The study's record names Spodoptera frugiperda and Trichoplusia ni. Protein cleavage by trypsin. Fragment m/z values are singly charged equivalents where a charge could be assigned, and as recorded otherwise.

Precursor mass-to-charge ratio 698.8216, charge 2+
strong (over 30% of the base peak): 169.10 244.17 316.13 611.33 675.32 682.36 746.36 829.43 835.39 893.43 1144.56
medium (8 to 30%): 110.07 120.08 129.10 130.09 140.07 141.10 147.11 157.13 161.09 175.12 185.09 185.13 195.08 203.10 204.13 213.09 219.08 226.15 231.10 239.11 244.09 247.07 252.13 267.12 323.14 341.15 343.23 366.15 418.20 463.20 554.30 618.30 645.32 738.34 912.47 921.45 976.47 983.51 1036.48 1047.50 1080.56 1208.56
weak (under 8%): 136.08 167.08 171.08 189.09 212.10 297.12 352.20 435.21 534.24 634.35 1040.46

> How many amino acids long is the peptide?
Number of residues: 13.

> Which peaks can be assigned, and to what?
175.12,y1
618.30,y5
675.32,y6
746.36,y7
893.43,y8
1040.46,y9
1208.56,y11
189.09,b2
554.30,y5-CH4SO
611.33,y6-CH4SO
682.36,y7-CH4SO
829.43,y8-CH4SO
976.47,y9-CH4SO
1047.50,y10-CH4SO
1144.56,y11-CH4SO
171.08,b2-H2O
161.09,a2
120.08,imm. F

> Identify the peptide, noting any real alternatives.
#1 TSPAM(ox)FAGPAQM(ox)R [firm, 99%]

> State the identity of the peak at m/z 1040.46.
The m/z 1040.46 peak is y9, meaning the last 9 residues (MFAGPAQMR), charge 1+.

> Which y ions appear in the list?
y1, y5, y6, y7, y8, y9 and y11.

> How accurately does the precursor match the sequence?
Calculated m/z: 698.8210; error: +0.8 ppm.